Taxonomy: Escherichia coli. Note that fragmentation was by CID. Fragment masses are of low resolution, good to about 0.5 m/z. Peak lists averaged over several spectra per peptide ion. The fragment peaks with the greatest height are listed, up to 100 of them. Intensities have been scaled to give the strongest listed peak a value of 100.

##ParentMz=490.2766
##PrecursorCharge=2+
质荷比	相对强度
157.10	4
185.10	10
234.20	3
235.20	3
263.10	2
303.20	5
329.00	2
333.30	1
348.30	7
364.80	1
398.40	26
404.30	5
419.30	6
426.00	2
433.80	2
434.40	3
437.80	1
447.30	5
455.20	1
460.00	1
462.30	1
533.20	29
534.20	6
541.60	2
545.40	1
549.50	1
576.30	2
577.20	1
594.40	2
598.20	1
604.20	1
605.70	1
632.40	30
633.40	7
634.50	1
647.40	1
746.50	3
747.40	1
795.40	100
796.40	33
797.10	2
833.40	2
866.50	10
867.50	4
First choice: LAYVEAVSK (confidence 99%)
PTMs: none | Formula: C45H74N10O14 | Explained intensity: 87% | Cleavages seen: 7 of 8 | Protein match: Deoxyguanosinetriphosphate triphosphohydrolase (dgt, P15723) | Location: 453-461 | Stretches of unproven order: S8-K9
Annotated peaks: 157.10 (a2), 185.10 (b2), 234.20 (y2), 348.30 (b3), 398.40 (y7^2+), 404.30 (y4), 419.30 (a4), 447.30 (b4), 533.20 (y5), 534.20 (y5 iso1), 632.40 (y6), 633.40 (y6 iso1), 647.40 (b6), 746.50 (b7), 747.40 (b7 iso1), 795.40 (y7), 796.40 (y7 iso1), 866.50 (y8), 867.50 (y8 iso1)